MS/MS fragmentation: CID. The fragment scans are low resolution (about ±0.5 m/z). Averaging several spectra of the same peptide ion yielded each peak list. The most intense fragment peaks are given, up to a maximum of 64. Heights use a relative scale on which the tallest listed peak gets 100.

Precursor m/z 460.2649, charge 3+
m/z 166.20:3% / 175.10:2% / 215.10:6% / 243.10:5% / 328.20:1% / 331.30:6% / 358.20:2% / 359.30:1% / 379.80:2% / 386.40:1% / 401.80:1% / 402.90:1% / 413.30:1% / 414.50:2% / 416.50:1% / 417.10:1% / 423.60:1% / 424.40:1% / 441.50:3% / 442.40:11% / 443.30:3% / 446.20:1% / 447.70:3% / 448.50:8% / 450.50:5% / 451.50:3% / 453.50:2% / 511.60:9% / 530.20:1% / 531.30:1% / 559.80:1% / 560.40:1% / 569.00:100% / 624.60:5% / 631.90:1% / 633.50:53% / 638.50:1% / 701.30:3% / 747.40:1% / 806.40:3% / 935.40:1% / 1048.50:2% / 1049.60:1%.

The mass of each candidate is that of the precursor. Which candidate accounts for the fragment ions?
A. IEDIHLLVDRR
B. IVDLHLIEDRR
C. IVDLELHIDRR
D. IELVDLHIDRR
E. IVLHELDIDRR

Candidate A.

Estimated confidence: almost certain
Labelled peaks: 569.00 y9++ | 633.50 y10++ | 511.60 y8++ | 331.30 y2 | 215.10 a2 | 243.10 b2 | 166.20 y2++